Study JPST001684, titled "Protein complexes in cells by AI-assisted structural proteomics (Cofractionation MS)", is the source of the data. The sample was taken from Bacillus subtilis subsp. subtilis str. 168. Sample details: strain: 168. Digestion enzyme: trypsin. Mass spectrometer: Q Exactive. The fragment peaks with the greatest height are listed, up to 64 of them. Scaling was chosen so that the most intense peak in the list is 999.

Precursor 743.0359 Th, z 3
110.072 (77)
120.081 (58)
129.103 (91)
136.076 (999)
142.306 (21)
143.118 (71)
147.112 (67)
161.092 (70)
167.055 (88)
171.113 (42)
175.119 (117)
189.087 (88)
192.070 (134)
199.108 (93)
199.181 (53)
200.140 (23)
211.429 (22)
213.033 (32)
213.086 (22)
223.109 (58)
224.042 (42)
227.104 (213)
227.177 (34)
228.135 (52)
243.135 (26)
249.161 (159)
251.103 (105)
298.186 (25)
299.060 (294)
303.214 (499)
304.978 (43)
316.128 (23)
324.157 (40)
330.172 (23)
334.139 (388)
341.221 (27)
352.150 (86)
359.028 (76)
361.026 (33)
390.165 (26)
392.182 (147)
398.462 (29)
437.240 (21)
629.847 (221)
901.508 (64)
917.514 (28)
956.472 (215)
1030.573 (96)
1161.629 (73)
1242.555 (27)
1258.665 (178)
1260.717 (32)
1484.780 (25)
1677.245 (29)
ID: TSYIDYPEPPYGLEIADKR, probability 0.90
Modifications: none
Monoisotopic mass: 2226.0845 Da
Source protein: Uncharacterized protein YtlQ (ytlQ, O34471)
Position in protein: 243-261
Organism: Bacillus subtilis
Annotated peaks:
175.119 → y1+ +R
303.214 → y2+ +K
901.508 → y8+
1161.629 → y10+ +PY
1258.665 → y11+ +P
629.847 → y11++
1484.780 → y13+ +PE
189.087 → b2+ +TS
352.150 → b3+ +Y
334.139 → b3-H2O+
161.092 → a2+
324.157 → a3+
143.118 → GL-CO internal
171.113 → GL internal
199.108 → PE-CO internal
223.109 → SY-CO internal
227.104 → PE internal
243.135 → LE internal
251.103 → SY internal
390.165 → YPE internal
392.182 → YID internal
136.076 → Imm-Y